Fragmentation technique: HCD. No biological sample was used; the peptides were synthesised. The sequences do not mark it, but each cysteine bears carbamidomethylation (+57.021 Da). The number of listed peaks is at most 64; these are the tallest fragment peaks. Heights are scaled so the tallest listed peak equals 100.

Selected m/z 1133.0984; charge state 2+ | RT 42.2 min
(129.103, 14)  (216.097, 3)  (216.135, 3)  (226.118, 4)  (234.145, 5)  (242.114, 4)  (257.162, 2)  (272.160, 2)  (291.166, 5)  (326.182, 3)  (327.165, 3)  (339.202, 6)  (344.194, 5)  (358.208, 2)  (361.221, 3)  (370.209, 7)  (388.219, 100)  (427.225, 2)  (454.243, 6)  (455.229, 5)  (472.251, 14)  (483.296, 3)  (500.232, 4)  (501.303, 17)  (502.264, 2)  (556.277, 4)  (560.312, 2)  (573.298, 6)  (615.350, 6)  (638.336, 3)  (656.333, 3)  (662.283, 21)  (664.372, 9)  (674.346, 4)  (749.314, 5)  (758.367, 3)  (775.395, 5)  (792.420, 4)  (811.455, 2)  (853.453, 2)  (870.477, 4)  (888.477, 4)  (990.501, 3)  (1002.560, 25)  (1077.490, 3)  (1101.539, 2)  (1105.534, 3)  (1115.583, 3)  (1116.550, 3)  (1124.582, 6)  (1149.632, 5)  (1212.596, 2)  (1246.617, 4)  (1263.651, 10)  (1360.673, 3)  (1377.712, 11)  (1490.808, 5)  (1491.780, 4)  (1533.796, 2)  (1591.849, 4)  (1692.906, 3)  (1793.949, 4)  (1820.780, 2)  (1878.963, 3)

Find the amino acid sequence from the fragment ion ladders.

The uncharged mass of the precursor at m/z 1133.0984 (2+) is 2264.182 Da.

y series from the C-terminal end, starting value H2O + H+ (19.018):
y2 234.145: +215.127 = possibly K + S
y3 291.166: +57.021 = G
y4 388.219: +97.053 = P
y5 501.303: +113.084 = L/I
y6 664.372: +163.069 = Y
y7 792.420: +128.048 = Q
y9 1002.560: +210.140 = possibly L/I + P
y10 1149.632: +147.072 = F
y12 1377.712: +228.080 = possibly M + P, or N + N
y13 1490.808: +113.096 = L/I
y14 1591.849: +101.041 = T
y15 1692.906: +101.057 = T
y16 1793.949: +101.043 = T
Between the last y ion and the whole peptide (MH+): 471.24 = a gap, left open

b series, read from the N-terminus, beginning at a proton (1.007):
b2 216.097: +215.090 = possibly N + T, or Q + S
b3 344.194: +128.097 = K
b4 472.251: +128.057 = Q
b5 573.298: +101.047 = T
b6 674.346: +101.048 = T
b7 775.395: +101.049 = T
b8 888.477: +113.082 = L/I
b10 1116.550: +228.073 = possibly N + N
b12 1360.673: +244.123 = possibly F + P, or L/I + M

From b 1360.673, y 1002.560 and the neutral mass: 97.04 = P
From b 1360.673, y 792.420 and the neutral mass: 113.10 = L/I

These steps get as far as [215.090 Da]KQTTTL[228.073 Da]FPLQYLPG[215.127 Da], leaving the gaps open. Any L could be I.

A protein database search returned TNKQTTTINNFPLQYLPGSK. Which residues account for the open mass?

Gap 215.090 -> TN (215.091)
Gap 228.073 -> NN (228.086)
Gap 215.127 -> SK (215.127)
The whole peptide comes to 2264.180 Da, against 2264.182 measured.

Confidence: 99%
Fragment assignments: y(1)-H2O 129.10, b(2) 216.10, y(2)-H2O 216.14, y(2) 234.15, internal PGS 242.11, internal KQ 257.16, y(3) 291.17, b(3)-H2O 326.18, b(3)-NH3 327.17, internal PLQ 339.20, b(3) 344.19, internal KQT 358.21, y(4)-H2O 370.21, y(4) 388.22, b(4)-H2O 454.24, b(4)-NH3 455.23, b(4) 472.25, y(5)-H2O 483.30, y(5) 501.30, internal PLQY 502.26, b(5)-NH3 556.28, b(5) 573.30, internal PLQYL 615.35, b(6)-H2O 656.33, y(6) 664.37, b(6) 674.35, b(7)-NH3 758.37, b(7) 775.40, y(7) 792.42, b(8)-H2O 870.48, b(8) 888.48, y(9) 1002.56, b(10) 1116.55, precursor-NH3(2+) 1124.58, y(10) 1149.63, b(11)-NH3 1246.62, b(11) 1263.65, b(12) 1360.67, y(12) 1377.71, y(13) 1490.81, y(14) 1591.85, y(15) 1692.91, y(16) 1793.95